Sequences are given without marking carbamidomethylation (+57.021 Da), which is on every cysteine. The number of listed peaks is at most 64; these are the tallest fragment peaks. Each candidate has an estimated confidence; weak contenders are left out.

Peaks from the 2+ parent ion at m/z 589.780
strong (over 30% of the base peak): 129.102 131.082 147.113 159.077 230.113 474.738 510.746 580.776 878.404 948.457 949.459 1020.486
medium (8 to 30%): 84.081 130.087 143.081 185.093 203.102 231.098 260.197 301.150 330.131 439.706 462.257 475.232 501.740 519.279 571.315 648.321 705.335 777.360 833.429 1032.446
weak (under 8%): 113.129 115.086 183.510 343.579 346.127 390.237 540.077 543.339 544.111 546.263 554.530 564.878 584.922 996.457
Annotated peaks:
147.11	y(1) +K
390.24	y(3) +KD
519.28	y(4) +E
648.32	y(5) +E
777.36	y(6) +E
878.40	y(7) +T
439.71	y(7)++
949.46	y(8) +A
475.23	y(8)++
1020.49	y(9) +A
510.75	y(9)++
546.26	y(10)++ +A
159.08	b(2) +SA
230.11	b(3) +A
301.15	b(4) +A
1032.45	b(10)
129.10	y(1)-H2O
130.09	y(1)-NH3
501.74	y(9)-H2O++
131.08	a(2)
580.78	precursor-H2O++
115.09	int(AA-CO)
143.08	int(AA)
203.10	int(TE-CO)
231.10	int(TE)
84.08	imm(K-NH3)
Sequence: SAAATEEEKDK
Estimated probability: 0.99
Could also be: none found
PTMs: none
Elemental formula: C47H79N13O22
Cleavages seen: 9 of 10
Taxon: Homo sapiens
Observed mass: 1177.545 Da

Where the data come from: Sample: Homo sapiens. Conditions of this sample: material: glioblastoma cell line cells. MS/MS fragmentation: HCD.